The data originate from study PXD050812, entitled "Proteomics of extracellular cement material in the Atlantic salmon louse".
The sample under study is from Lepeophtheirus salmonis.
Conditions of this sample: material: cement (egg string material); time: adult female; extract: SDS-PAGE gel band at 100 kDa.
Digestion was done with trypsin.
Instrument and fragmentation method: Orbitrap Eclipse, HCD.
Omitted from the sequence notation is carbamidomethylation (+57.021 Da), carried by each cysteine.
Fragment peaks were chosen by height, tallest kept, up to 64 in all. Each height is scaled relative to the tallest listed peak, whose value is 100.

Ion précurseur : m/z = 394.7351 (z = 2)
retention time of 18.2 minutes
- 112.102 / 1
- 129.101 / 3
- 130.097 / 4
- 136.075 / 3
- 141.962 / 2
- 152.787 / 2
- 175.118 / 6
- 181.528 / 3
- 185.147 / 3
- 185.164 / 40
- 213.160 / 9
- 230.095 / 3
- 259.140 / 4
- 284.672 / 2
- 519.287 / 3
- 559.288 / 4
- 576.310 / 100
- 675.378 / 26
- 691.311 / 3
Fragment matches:
576.310 y6
185.164 a2
675.378 y7
213.160 b2
175.118 y1
259.140 y2-NH3
559.288 y6-NH3
519.287 y5
Possible identities:
1. IVGGSVTR: high, 99%
Molecular formula: C33H61N11O11
Theoretical neutral mass: 787.4552 Da
Error: +0.6 ppm
Intensity explained: 87%
Cleavages seen: 4 of 7
Neutral mass: 787.456 Da
Order taken from the database: G4-T7